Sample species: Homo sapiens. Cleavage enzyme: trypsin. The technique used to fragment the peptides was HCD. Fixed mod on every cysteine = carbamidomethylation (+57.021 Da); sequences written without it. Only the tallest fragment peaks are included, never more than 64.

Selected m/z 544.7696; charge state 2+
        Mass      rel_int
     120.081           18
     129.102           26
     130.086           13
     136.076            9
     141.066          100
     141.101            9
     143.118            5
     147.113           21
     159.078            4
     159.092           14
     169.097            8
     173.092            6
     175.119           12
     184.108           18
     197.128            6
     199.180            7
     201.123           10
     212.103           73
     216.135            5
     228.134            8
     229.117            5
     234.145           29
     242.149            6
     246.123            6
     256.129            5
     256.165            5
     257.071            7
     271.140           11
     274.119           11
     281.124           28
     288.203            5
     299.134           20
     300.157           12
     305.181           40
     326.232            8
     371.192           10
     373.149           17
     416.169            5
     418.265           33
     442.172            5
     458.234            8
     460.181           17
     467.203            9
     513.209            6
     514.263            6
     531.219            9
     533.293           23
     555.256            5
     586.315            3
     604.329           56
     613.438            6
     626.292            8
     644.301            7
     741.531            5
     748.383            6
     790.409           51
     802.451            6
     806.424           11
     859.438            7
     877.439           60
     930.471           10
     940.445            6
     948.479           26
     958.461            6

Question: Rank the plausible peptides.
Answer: [Carbamyl]-PASWADIASK (0.99)

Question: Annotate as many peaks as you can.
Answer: 147.113 y1, 234.145 y2, 305.181 y3, 418.265 y4, 533.293 y5, 604.329 y6, 790.409 y7, 877.439 y8, 948.479 y9, 141.066 b1, 212.103 b2, 299.134 b3, 129.102 y1-H2O, 130.086 y1-NH3, 216.135 y2-H2O, 586.315 y6-H2O, 859.438 y8-H2O, 930.471 y9-H2O, 281.124 b3-H2O, 467.203 b4-H2O, 184.108 a2, 271.140 a3, 159.078 int(AS), 201.123 int(DI-CO), 229.117 int(DI), 246.123 int(SW-CO), 274.119 int(SW), 300.157 int(ADI), 371.192 int(ADIA), 373.149 int(WAD), 460.181 int(SWAD), 159.092 imm(W)

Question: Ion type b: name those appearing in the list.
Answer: b1, b2 and b3.

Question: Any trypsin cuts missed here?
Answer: There are none.